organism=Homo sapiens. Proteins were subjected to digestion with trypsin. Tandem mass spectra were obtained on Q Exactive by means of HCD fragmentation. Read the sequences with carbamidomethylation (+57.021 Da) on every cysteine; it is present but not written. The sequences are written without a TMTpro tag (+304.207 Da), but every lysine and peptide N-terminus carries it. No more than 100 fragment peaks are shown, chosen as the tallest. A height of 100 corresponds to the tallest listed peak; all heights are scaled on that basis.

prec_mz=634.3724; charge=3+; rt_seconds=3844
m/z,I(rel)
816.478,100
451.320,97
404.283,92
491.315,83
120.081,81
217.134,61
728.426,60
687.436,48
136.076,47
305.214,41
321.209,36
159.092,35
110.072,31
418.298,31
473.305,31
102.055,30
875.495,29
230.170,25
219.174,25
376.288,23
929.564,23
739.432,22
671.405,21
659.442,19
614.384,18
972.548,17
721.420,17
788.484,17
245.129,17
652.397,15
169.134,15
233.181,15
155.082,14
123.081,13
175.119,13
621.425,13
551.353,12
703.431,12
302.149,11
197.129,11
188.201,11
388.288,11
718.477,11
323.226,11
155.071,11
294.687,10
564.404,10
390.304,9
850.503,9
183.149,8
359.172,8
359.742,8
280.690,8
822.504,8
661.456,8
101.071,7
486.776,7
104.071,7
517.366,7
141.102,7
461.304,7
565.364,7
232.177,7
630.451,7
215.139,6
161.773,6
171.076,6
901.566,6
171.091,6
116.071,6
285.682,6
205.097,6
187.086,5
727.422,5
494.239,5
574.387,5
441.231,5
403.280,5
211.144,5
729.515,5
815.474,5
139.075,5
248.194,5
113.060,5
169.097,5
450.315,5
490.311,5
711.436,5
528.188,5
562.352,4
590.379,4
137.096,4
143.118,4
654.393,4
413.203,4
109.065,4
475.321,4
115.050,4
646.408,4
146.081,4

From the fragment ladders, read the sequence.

Precursor record: m/z 634.3724 | charge 3+ | neutral mass 1900.095 Da.

y ladder, starting at 19.018 for water plus a proton, read from the C-terminus:
y1 451.320: +432.302 = K(+304.21)
y2 614.384: +163.064 = Y
y3 671.405: +57.021 = G
y4 728.426: +57.021 = G
y5 875.495: +147.069 = F
y6 972.548: +97.053 = P
MH+ exceeds the last y ion by 928.55, corresponding to residues left unassigned

b series, N-terminal residue first, counted from a proton (1.007):
b1 404.283: +403.276 = V with the terminal +304.21
b2 491.315: +87.032 = S
b4 687.436: +196.121 = a gap that could be P + V
b5 816.478: +129.042 = E
b6 929.564: +113.086 = L/I

That gives VS<gap 196.121>ELPFGGYK; these steps do not settle the rest. Mass does not tell L from I, so L stands for either.

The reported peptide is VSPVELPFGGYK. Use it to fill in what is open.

- PV: calculated 196.121, observed 196.121
The whole peptide comes to 1900.096 Da, against 1900.095 measured.

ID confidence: 99%
Annotation: imm. E (102.055), internal-GG (115.050), imm. F (120.081), imm. Y (136.076), internal-PV-CO (169.134), internal-LP-CO (183.149), internal-PV (197.129), internal-FG (205.097), internal-LP (211.144), internal-PF-CO (217.134), internal-PF (245.129), internal-PFG (302.149), whole tag (305.214), internal-PFGG (359.172), a1 (376.288), b1 (404.283), internal-SPVE (413.203), y1 (451.320), b2-H2O (473.305), y6²⁺ (486.776), b2 (491.315), y2 (614.384), a4 (659.442), y3 (671.405), b4 (687.436), y4 (728.426), a5 (788.484), b5 (816.478), y5 (875.495), a6 (901.566), b6 (929.564), y6 (972.548)